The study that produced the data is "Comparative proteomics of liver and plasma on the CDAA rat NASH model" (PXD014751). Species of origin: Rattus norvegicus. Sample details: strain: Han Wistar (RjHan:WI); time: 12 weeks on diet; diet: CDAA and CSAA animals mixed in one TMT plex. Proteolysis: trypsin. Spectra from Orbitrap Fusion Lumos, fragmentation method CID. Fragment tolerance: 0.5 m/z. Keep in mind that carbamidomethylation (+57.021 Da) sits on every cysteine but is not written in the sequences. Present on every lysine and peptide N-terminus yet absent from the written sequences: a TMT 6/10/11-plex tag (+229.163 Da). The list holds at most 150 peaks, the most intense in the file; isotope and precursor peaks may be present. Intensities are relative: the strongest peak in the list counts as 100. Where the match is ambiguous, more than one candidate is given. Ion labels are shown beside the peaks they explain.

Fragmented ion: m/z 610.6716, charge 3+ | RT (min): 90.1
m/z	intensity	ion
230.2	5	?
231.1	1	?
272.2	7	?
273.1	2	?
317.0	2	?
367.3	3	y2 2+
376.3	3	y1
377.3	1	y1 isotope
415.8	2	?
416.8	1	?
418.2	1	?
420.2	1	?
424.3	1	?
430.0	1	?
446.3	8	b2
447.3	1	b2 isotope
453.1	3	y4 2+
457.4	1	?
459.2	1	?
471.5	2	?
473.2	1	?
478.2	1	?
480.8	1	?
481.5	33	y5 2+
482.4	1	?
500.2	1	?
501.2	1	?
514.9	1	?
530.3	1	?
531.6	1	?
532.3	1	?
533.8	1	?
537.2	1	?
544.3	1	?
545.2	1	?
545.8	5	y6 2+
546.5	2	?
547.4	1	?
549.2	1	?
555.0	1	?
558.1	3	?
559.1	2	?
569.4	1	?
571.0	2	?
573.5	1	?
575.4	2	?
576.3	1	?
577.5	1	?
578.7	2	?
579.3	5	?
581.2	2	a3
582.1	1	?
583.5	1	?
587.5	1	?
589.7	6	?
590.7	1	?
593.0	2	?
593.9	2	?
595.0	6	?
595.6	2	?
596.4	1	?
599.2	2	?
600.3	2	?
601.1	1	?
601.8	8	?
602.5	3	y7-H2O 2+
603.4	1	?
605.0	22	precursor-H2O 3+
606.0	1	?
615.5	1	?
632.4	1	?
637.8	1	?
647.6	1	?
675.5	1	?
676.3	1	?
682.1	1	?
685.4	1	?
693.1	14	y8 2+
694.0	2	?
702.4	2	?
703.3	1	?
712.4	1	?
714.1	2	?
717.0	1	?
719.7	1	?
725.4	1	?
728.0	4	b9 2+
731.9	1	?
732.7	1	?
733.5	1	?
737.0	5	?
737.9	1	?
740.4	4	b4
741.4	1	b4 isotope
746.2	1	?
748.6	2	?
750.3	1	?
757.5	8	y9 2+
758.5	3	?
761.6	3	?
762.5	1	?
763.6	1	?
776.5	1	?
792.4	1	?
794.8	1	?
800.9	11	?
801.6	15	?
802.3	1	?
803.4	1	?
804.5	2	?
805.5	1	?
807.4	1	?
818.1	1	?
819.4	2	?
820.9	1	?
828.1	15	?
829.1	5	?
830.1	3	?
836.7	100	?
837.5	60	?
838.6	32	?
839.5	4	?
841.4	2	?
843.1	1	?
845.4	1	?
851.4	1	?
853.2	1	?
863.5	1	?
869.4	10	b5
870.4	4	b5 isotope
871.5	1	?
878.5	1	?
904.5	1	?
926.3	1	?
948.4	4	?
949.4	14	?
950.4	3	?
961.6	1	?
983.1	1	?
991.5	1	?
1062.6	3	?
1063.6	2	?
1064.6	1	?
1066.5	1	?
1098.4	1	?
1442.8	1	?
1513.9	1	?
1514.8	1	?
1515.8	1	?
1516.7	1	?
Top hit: SEYMEGGNKK [0.99]
Elemental formula: C71[13C]12H135N16[15N]3O24S | Calculated mass: 1828.9962 Da | Mass error: -1.7 ppm | Share of listed intensity explained: 22% | Backbone bonds with an ion: 7 of 9 | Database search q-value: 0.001 | Taxon: Rattus norvegicus | Precursor neutral mass: 1828.993 Da | Order taken from the database: Y3-M4, G7-N8